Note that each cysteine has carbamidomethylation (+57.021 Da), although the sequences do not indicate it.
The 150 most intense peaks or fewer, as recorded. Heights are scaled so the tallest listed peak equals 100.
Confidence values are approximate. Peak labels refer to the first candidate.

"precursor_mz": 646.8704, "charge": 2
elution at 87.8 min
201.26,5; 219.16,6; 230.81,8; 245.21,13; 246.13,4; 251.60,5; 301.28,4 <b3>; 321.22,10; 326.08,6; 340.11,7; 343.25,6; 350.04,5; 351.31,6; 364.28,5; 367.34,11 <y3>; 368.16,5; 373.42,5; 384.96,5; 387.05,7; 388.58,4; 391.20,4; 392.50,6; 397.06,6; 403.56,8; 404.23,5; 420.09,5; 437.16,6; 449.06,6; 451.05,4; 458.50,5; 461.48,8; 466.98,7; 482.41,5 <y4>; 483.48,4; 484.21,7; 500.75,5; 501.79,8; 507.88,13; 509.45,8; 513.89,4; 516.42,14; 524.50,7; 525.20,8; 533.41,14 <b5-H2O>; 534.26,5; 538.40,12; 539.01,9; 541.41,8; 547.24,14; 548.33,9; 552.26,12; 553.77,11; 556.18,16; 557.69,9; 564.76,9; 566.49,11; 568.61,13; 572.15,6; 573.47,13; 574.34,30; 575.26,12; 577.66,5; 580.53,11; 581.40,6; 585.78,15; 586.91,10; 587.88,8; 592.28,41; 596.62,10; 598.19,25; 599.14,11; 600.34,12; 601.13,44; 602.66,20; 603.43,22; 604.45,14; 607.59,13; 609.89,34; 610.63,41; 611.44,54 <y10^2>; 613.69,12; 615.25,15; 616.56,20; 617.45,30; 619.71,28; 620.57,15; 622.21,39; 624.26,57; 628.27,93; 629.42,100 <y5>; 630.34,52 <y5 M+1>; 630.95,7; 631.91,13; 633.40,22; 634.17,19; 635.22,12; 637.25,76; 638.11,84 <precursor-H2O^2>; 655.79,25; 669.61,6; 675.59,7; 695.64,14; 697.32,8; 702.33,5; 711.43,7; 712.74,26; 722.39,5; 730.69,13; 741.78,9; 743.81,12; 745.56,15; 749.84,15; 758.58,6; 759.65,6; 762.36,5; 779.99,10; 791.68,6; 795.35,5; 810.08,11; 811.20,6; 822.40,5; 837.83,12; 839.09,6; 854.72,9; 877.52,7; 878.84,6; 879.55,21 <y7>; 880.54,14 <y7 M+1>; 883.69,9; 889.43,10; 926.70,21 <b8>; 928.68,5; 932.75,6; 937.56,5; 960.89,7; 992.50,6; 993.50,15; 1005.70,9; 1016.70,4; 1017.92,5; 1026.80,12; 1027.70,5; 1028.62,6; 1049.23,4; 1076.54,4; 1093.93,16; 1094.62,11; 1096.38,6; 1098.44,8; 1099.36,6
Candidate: AQTLHLFDTLK[+6.0201], 0.95
Mods: a heavy SILAC label on K11 | Molecular formula: C53[13C]6H95N15O17 | Precursor error: +2.4 ppm | Cleavages seen: 6 of 10 | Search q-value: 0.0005 | Protein match: Neuroblastoma amplified sequence (Nbas, E9Q411) | Location: 1708-1718 | Organism: Mus musculus | Observed mass: 1291.726 Da | Residues the ladder does not order: Q2-T3, H5-L6, T9-K11

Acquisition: The material is from Mus musculus. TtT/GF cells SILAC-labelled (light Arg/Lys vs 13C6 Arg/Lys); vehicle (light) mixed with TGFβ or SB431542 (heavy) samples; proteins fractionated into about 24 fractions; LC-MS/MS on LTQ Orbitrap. Sample details: strain: TtT/GF; material: cultured cells; silac mix: vehicle (light) and TGFβ (heavy); fraction: fraction 16. Digest: trypsin. Instrument for these spectra: LTQ Orbitrap. Fragment tolerance: 0.5 m/z.